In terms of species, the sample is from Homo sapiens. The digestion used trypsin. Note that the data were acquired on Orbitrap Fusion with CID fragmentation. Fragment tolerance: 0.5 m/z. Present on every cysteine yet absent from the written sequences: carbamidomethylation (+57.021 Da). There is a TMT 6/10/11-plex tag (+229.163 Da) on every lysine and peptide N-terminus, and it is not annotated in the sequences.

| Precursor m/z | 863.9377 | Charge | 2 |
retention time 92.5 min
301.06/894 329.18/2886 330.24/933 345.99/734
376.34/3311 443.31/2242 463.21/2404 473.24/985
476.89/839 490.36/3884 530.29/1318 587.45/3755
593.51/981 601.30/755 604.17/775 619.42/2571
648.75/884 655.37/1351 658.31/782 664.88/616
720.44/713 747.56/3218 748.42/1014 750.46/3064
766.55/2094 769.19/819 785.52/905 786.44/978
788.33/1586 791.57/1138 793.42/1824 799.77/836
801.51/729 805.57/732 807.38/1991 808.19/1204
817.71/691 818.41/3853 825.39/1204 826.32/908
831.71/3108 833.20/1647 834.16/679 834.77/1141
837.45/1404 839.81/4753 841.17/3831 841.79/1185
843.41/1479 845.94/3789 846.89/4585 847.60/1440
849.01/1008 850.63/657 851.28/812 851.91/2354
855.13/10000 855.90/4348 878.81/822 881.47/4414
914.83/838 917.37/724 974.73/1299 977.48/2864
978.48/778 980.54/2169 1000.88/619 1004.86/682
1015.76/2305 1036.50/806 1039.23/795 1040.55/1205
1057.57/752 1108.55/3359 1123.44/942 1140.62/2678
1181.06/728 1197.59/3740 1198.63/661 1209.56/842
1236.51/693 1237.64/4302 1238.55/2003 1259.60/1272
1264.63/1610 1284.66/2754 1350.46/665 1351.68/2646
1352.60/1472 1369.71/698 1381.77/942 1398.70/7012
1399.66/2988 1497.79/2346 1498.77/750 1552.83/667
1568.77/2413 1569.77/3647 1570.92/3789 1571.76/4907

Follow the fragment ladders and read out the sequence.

Precursor neutral mass is 1725.861 Da (m/z 863.9377, charge state 2+).

y series, reading in from the C-terminus, initial value water plus a proton (19.018):
y1 376.34: +357.32 = K(+229.16)
y2 490.36: +114.02 = N
y3 619.42: +129.06 = E
y4 750.46: +131.04 = M
y5 881.47: +131.01 = M
y6 980.54: +99.07 = V
y7 1140.62: +160.08 = C(+57.02)
y8 1197.59: +56.97 = G
y9 1284.66: +87.07 = S
y10 1398.70: +114.04 = N
Subtract the last y ion from the whole peptide (MH+): 328.17 = V with the terminal +229.16

Stepping through the b ions from the N-terminus, beginning from a proton (1.007):
b1 329.18: +328.17 = V with the terminal +229.16
b2 443.31: +114.13 = N
b3 530.29: +86.98 = S
b4 587.45: +57.16 = G
b5 747.56: +160.11 = C(+57.02)
b7 977.48: +229.92 = a gap (could be D + D, or E + T, or M + V, in either order)
b8 1108.55: +131.07 = M
b9 1237.64: +129.09 = E
b10 1351.68: +114.04 = N
Step from the last b ion to MH+ less water: 357.18 = K(+229.16)

The spectrum is assigned to VNSGCVMMENK, calculated mass 1725.862 Da.

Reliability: 0.99
Interpreted peaks: 329.18 [b1] | 376.34 [y1] | 443.31 [b2] | 490.36 [y2] | 530.29 [b3] | 587.45 [b4] | 619.42 [y3] | 747.56 [b5] | 748.42 [b5 13C] | 750.46 [y4] | 855.13 [prec-H2O²⁺] | 881.47 [y5] | 977.48 [b7] | 978.48 [b7 13C] | 980.54 [y6] | 1108.55 [b8] | 1140.62 [y7] | 1197.59 [y8] | 1198.63 [y8 13C] | 1209.56 [a9] | 1237.64 [b9] | 1238.55 [b9 13C] | 1284.66 [y9] | 1351.68 [b10] | 1352.60 [b10 13C] | 1398.70 [y10] | 1399.66 [y10 13C]